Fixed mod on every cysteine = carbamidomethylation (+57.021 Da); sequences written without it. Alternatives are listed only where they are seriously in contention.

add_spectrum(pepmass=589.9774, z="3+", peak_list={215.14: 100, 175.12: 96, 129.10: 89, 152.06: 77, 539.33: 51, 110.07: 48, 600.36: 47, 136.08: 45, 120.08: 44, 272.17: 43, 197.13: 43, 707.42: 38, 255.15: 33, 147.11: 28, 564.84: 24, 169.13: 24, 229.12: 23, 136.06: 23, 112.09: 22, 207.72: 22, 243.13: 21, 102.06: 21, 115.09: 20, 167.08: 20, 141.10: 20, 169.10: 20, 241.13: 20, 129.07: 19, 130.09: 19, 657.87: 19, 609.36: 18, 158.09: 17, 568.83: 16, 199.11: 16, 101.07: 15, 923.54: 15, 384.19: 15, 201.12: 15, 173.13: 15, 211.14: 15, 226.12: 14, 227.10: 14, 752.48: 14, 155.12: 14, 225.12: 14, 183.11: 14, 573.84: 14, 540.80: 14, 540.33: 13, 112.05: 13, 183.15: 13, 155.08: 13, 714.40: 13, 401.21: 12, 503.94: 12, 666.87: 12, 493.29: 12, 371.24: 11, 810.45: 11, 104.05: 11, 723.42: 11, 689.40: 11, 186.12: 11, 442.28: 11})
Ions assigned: 175.12 [y(1) +R]; 272.17 [y(2) +P]; 186.12 [y(3)++ +V]; 442.28 [y(4) +A]; 539.33 [y(5) +P]; 707.42 [y(7) +PA]; 243.13 [b(2) +EI]; 158.09 [y(1)-NH3]; 255.15 [y(2)-NH3]; 564.84 [y(11)-H3PO4++]; 600.36 [y(12)-H3PO4++]; 657.87 [y(13)-H3PO4++]; 714.40 [y(14)-H3PO4++]; 225.12 [b(2)-H2O]; 102.06 [a(1)]; 215.14 [a(2)]; 112.09 [immonium R-NH3]; 540.33 [y(5) 13C]
Ranked matches:
#1 EILDAPVRS(ph)PAPAVPR [firm, 99%]
Modified residues: phosphorylation on S9 | Molecular formula: C75H127N22O25P | Calculated monoisotopic mass: 1766.9080 Da | Precursor error: +1.3 ppm | Intensity explained: 38% | Backbone bonds with an ion: 7 of 15 | Stretches of unproven order: E1-I2, L3-S9, P10-A11

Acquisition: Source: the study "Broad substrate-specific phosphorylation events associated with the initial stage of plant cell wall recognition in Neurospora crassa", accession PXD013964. The sample material stems from Neurospora crassa. Instrument used: Q Exactive.